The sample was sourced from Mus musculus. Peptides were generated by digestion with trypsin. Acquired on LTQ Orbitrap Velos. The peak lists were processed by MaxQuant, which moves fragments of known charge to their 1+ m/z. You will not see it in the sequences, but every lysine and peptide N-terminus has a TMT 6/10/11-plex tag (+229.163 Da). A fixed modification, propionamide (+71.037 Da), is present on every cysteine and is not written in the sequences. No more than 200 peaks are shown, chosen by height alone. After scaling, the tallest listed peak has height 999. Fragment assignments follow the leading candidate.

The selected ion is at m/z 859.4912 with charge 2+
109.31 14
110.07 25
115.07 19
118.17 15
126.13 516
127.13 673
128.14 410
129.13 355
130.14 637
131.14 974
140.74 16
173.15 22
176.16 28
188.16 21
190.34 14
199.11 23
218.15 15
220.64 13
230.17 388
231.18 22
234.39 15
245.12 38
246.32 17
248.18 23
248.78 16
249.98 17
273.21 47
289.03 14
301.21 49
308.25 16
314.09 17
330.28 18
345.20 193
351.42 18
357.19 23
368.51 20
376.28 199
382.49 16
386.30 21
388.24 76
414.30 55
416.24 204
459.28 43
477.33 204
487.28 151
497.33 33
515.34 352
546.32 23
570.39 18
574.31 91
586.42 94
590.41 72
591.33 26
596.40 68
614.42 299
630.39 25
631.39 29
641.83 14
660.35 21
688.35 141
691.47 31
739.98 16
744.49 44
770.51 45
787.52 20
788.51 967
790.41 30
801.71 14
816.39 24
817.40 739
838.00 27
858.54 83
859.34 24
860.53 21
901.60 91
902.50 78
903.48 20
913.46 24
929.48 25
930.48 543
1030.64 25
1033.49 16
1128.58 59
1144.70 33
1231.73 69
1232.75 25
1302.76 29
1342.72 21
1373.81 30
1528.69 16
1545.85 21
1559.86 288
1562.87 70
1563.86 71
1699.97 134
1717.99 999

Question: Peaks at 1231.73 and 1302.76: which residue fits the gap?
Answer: Gap: 71.03 | Match: alanine (A) | Residue mass: 71.04

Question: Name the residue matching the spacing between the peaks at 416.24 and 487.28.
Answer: It works out to 71.04, which fits alanine (A) (residue mass 71.04).

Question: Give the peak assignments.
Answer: 376.28 y1 +K, 477.33 y2 +T, 590.41 y3 +L, 691.47 y4 +T, 788.51 y5 +P, 901.60 y6 +I, 1030.64 y7 +E, 1231.73 y9 +SN, 1302.76 y10 +A, 345.20 b1 +D, 416.24 b2 +A, 487.28 b3 +A, 574.31 b4 +S, 688.35 b5 +N, 817.40 b6 +E, 930.48 b7 +I, 1128.58 b9 +PT, 1342.72 b11 +LT, 770.51 y5-H2O, 913.46 b7-NH3, 388.24 a2, 459.28 a3, 660.35 a5, 1717.99 precursor, 199.11 int PT, 230.17 whole tag, 126.13 reporter, 127.13 reporter, 128.14 reporter, 129.13 reporter, 130.14 reporter, 131.14 reporter, 231.18 whole tag+i

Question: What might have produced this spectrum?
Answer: {"DAASNEIPTLTK": "confident"}